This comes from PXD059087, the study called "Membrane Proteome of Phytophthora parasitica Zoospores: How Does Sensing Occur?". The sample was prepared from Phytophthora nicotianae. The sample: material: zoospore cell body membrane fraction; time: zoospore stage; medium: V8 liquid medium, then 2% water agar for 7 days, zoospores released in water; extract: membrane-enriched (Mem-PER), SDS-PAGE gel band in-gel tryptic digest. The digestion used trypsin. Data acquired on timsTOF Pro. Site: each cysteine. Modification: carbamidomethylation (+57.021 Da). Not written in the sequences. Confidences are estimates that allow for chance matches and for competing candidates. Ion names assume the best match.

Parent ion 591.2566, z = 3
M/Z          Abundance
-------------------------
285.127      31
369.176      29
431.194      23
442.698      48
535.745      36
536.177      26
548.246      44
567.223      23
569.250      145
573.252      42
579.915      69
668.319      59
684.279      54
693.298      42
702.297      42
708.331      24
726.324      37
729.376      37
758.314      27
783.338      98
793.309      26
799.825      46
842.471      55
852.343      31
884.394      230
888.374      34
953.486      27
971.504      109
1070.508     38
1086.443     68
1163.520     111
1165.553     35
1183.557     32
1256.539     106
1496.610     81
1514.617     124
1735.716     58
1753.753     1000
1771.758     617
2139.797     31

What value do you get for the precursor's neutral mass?
1770.748 Da, which is the difference m/z − 1.00728 multiplied by 3.

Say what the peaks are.
m/z 569.25: y4
m/z 285.13: y4++
m/z 668.32: y5
m/z 783.34: y6
m/z 884.39: y7
m/z 442.70: y7++
m/z 535.75: y8++
m/z 1256.54: y10
m/z 693.30: y11++
m/z 1514.62: y12
m/z 548.25: y13+++
m/z 702.30: b6
m/z 888.37: b7
m/z 1496.61: y12-H2O
m/z 369.18: b3-H2O
m/z 684.28: b6-H2O
m/z 1086.44: b9-H2O
m/z 1771.76: p

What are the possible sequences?
EKEEDAWTDVHEFH
Est. probability: 99%